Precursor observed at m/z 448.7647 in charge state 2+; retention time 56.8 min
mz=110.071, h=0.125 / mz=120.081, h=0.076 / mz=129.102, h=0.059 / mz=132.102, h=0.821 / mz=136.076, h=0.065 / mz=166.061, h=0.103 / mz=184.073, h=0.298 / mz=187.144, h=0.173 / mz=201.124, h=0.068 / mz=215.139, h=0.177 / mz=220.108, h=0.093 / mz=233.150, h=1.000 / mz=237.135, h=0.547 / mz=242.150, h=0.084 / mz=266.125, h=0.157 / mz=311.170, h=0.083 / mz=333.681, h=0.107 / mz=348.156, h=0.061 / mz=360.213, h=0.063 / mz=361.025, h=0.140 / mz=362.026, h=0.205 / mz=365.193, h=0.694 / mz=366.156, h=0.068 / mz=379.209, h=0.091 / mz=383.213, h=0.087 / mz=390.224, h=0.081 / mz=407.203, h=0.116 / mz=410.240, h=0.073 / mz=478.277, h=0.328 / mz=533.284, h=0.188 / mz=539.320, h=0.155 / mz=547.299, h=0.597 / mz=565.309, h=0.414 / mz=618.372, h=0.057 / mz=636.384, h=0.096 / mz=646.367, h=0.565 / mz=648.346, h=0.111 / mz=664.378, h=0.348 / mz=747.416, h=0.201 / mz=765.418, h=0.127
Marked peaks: immonium H at 110.071, y1 at 132.102, internal LS at 201.124, y2-H2O at 215.139, y2 at 233.150, b2 at 237.135, internal QL at 242.150, internal HQ at 266.125, b3 at 365.193, internal HQL at 379.209, b7++ at 383.213, y7-H2O++ at 390.224, b4 at 478.277, b5-H2O at 547.299, b5 at 565.309, a6 at 636.384, b6-H2O at 646.367, b6 at 664.378, b7-H2O at 747.416, b7 at 765.418
Match: VHQLSVTL (confident)
Modified residues: none
Elemental formula: C40H69N11O12
Error: +2.4 ppm
Share of listed intensity explained: 74%
Cleavages seen: 6 of 7
Observed mass: 895.515 Da
Order taken from the database: V1-H2

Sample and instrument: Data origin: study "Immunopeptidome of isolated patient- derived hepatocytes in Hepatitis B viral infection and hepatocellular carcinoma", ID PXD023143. organism=Homo sapiens. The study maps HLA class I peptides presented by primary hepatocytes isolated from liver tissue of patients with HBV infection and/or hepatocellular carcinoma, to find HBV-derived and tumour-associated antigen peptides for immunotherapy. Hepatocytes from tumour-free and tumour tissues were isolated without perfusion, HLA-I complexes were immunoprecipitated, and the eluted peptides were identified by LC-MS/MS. The sample: extract: HLA-I bound peptides (immunoprecipitation). These peptides were analyzed without prior protease digestion. The peptide ions were fragmented by HCD; the mass spectrometer was Orbitrap Fusion Lumos.